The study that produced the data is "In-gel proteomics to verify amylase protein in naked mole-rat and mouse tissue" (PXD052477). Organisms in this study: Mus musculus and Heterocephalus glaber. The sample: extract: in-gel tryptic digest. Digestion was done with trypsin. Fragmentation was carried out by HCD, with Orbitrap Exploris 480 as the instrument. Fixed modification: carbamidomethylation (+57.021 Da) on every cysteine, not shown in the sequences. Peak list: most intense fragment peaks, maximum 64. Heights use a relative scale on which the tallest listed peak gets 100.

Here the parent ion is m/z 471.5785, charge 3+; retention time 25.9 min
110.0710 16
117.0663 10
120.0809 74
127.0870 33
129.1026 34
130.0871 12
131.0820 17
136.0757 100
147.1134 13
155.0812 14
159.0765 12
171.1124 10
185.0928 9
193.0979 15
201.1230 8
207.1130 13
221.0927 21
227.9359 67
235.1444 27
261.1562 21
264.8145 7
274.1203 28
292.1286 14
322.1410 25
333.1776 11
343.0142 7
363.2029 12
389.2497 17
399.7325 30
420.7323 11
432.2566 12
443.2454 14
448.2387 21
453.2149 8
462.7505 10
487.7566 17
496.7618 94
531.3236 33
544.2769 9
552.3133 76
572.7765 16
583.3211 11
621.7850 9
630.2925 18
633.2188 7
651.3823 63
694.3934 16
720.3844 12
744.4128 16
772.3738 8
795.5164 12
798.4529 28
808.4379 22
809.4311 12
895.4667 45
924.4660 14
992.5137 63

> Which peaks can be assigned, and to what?
147.11: y1 | 432.26: y3 | 531.32: y4 | 694.39: y5 | 808.44: y6 | 895.47: y7 | 448.24: y7^2 | 992.51: y8 | 496.76: y8^2 | 159.08: b2 | 322.14: b3 | 129.10: y1-H2O | 130.09: y1-NH3 | 487.76: y8-H2O^2 | 131.08: a2 | 136.08: imm(Y)

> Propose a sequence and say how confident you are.
TGYVPSNYVERK, probability 0.99

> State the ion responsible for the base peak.
The peak at m/z 136.0757 comes from imm(Y), that is, the immonium ion of tyrosine.

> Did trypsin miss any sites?
Yes: after R11 (1 in all).